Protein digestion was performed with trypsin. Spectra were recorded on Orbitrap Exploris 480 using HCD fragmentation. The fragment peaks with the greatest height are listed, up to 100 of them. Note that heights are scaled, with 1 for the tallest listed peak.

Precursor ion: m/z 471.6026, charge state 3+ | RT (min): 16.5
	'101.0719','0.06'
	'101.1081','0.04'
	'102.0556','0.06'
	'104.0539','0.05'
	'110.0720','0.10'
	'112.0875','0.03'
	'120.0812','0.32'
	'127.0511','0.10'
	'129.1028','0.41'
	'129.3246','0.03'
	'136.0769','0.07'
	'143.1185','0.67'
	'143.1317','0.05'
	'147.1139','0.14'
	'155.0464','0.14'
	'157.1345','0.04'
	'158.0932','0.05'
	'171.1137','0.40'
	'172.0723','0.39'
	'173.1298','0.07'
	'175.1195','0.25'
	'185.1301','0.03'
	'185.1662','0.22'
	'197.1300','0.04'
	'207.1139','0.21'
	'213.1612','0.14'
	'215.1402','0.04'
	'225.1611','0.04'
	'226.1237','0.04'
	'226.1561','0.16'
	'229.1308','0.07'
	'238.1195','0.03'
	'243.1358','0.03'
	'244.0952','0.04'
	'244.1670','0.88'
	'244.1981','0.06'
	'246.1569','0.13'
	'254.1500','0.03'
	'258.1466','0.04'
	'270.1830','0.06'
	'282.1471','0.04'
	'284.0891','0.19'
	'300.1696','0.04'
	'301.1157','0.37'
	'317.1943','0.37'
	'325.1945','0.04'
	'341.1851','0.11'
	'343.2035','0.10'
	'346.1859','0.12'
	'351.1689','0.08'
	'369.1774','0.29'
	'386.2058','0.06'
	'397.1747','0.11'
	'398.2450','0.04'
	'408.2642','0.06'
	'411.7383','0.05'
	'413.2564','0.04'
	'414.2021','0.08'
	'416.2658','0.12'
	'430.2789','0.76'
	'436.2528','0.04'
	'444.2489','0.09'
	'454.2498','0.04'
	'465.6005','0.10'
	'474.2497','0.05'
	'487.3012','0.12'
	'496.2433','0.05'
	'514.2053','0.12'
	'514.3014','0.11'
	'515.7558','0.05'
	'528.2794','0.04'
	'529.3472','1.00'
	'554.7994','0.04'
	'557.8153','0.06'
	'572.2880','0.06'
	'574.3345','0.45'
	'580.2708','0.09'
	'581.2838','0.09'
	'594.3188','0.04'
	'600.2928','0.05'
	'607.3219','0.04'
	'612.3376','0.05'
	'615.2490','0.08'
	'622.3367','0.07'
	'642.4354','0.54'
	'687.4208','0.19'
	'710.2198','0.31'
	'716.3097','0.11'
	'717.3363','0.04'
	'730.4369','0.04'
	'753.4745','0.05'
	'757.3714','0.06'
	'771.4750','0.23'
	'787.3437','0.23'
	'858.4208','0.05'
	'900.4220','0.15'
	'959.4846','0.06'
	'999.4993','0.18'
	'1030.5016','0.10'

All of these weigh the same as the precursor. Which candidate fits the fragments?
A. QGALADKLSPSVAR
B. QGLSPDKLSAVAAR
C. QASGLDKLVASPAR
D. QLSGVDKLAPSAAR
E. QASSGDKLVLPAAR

Answer: B
b and y ions that find a matching peak: 2 for A, 11 for B, 3 for C, 7 for D and 3 for E.

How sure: very strong, 99%
Peak identities:
ion	m/z
a1	101.0719
Imm-K	101.1081
Imm-R-NH3	112.0875
a2	158.0932
y1	175.1195
y2-NH3	229.1308
y2	246.1569
b3-NH3	282.1471
y3-NH3	300.1696
y3	317.1943
b4-NH3	369.1774
b4	386.2058
y8 2+	408.2642
y4	416.2658
prec-H2O 3+	465.6005
y5	487.3012
y10 2+	514.3014
y11 2+	557.8153
y6	574.3345
b6-H2O	580.2708
y7	687.4208
Likely also present: AVVLATTHFNDPK [z=3] - y1 147.1139, b2 171.1137, y2 244.1670, b3 270.1830, y6 757.3714, y7 858.4208, y9 1030.5016